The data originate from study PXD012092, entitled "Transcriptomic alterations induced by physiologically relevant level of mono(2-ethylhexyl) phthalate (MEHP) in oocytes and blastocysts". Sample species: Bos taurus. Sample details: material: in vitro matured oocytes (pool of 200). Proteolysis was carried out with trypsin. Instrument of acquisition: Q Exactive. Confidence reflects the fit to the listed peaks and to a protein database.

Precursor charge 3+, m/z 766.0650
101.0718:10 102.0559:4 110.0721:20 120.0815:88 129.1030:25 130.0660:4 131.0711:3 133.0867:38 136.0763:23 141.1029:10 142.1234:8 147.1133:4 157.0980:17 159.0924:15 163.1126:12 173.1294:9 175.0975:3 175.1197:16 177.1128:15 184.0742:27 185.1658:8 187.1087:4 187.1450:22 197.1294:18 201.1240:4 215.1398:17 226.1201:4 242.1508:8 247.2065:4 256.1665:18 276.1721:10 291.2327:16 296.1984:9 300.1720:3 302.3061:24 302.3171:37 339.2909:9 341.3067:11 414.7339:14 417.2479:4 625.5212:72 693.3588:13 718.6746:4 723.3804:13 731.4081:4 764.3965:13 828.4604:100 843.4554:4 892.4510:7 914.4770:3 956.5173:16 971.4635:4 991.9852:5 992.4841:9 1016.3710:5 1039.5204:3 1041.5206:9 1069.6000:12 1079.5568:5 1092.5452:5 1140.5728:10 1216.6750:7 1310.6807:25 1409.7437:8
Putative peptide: ITVSEGYHVGLTFQAFEIER
Probability: 99%
Could also be: none
Elemental formula: C105H158N26O32
Precursor error: +8.5 ppm
Intensity explained: 35%
Cleavages seen: 11 of 19
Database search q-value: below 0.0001
Protein match: Metalloendopeptidase (TLL2, F1MF35)
Location: 499-518
Species: Bos taurus
Precursor neutral mass: 2295.173 Da
Marked peaks: 101.0718 = imm. Q | 102.0559 = imm. E | 110.0721 = imm. H | 120.0815 = imm. F | 136.0763 = imm. Y | 175.1197 = y1 | 187.1450 = a2 | 197.1294 = b2-H2O | 215.1398 = b2 | 296.1984 = b3-H2O | 417.2479 = y3 | 693.3588 = y5 | 764.3965 = y6 | 892.4510 = y7 | 991.9852 = y17^2 | 992.4841 = y17^2+i | 1039.5204 = y8 | 1041.5206 = y18^2 | 1140.5728 = y9 | 1310.6807 = y11 | 1409.7437 = y12